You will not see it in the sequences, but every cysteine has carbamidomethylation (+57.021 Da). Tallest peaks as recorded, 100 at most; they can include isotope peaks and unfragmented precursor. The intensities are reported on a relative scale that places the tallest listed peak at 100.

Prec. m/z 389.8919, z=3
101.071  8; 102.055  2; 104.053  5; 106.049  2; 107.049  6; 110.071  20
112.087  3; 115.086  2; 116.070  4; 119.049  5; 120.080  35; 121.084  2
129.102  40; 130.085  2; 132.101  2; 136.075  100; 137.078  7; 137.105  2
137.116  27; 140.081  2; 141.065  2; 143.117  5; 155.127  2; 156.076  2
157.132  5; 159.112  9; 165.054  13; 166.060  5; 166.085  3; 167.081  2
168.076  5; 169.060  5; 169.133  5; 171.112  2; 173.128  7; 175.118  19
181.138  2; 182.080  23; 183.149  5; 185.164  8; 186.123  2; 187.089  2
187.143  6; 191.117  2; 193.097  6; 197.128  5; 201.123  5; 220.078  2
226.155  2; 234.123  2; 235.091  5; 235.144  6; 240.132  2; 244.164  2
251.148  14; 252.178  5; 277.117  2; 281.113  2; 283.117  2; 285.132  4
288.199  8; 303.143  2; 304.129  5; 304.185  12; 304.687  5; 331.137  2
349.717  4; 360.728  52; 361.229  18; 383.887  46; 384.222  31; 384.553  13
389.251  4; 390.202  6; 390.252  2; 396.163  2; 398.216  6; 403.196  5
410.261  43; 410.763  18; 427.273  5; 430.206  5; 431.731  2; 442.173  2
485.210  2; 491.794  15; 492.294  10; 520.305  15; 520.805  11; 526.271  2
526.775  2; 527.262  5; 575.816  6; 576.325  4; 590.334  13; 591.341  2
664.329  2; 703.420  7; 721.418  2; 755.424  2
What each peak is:
136.075	imm(Y)
360.728	y5++
383.887	p-H2O+++
410.261	y6++
384.222	p-H2O+++ M+1
175.118	y1
361.229	y5++ M+1
410.763	y6++ M+1
520.305	y8++
491.794	y7++
384.553	p-H2O+++ M+2
590.334	y4-NH3
304.185	y4++
520.805	y8++ M+1
492.294	y7++ M+1
101.071	a1
288.199	y2
137.078	imm(Y) M+1
703.420	y5-NH3
168.076	b2-H2O
169.060	b2-NH3
430.206	b4-H2O
304.687	y4++ M+1
427.273	y3-NH3
112.087	imm(R-NH3)
591.341	y4-NH3 M+1
331.137	b3-H2O
431.731	b7-H2O++
Top hit: QGYVIYRIR (confident, 99%)
Modifications: none; Formula: C54H86N16O13; Calculated mass: 1166.6560 Da; Share of listed intensity explained: 55%; Precursor neutral mass: 1166.654 Da; Order taken from the database: Y6-R7

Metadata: Sample from Homo sapiens. Recorded for this sample: material: cell lysate; method: SILAC, Q Exactive; silac pair: MCF-10A vs MCF-7. The proteins had been digested by trypsin. Fragmentation was carried out by HCD.